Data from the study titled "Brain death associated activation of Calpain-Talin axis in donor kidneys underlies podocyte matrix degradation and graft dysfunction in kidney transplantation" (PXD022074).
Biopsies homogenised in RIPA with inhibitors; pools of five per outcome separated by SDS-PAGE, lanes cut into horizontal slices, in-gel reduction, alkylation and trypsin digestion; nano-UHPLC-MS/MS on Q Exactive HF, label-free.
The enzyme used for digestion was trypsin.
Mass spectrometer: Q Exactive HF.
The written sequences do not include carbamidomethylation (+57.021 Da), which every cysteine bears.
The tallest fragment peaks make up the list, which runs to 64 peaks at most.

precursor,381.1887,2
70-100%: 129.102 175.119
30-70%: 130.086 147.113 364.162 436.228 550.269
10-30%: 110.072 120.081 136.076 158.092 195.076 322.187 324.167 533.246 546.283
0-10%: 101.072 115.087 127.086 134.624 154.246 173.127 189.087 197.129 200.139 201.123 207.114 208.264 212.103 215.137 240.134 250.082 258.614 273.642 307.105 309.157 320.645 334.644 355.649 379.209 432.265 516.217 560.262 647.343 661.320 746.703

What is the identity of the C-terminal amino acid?
Arginine, i.e. R.

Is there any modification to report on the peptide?
No reportable modification.

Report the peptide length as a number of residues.
A total of 7 residues.

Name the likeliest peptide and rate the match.
NPNGGFR
Probability: 99%

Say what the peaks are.
y(1) (175.119) | y(4) (436.228) | y(5) (550.269) | Imm-F (120.081) | y(2) (322.187) | b(2)-NH3 (195.076) | y(5)-NH3 (533.246) | y(6)²⁺ (324.167) | y(1)-NH3 (158.092) | b(2) (212.103) | y(3) (379.209)

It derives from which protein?
Plasma membrane calcium-transporting ATPase 4 (ATP2B4, P23634), residues 581 to 587.

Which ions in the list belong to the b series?
b2.